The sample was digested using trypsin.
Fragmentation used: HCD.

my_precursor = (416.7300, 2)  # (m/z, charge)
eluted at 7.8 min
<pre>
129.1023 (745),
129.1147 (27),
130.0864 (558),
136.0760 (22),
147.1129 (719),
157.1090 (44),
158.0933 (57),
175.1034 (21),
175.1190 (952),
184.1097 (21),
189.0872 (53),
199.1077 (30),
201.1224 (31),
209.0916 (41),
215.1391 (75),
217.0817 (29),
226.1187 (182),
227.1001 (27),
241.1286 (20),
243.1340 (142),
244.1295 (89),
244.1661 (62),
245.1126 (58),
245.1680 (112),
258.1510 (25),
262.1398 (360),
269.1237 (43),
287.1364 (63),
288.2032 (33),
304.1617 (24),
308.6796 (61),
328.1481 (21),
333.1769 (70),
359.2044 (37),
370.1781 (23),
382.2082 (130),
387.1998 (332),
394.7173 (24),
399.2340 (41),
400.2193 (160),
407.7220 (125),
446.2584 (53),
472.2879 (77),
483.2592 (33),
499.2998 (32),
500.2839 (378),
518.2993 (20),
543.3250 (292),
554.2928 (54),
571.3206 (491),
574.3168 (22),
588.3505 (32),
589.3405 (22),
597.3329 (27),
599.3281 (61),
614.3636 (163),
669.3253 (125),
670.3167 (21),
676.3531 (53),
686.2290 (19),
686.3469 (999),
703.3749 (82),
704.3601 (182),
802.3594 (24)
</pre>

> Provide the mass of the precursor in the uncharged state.
From (m/z − 1.00728) × 2 we get 831.445 Da.

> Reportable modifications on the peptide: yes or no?
No.

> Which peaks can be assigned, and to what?
147.1129 y1; 262.1398 y2; 333.1769 y3; 446.2584 y4; 676.3531 y6; 387.1998 b3; 500.2839 b4; 571.3206 b5; 686.3469 b6; 129.1023 y1-H2O; 130.0864 y1-NH3; 244.1295 y2-H2O; 245.1126 y2-NH3; 241.1286 b2-NH3; 483.2592 b4-NH3; 554.2928 b5-NH3; 669.3253 b6-NH3; 129.1147 a1; 359.2044 a3; 472.2879 a4; 543.3250 a5; 407.7220 prec-H2O 2+; 215.1391 int(EL-CO); 243.1340 int(EL)

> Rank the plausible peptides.
RTELADK - 99%

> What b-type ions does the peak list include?
b3, b4, b5 and b6.

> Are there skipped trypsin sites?
The missed-cleavage count is 1, with no cut after R1.

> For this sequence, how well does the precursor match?
The expected m/z is 416.7298, making the error +0.5 ppm.

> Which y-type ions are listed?
y1, y2, y3, y4 and y6.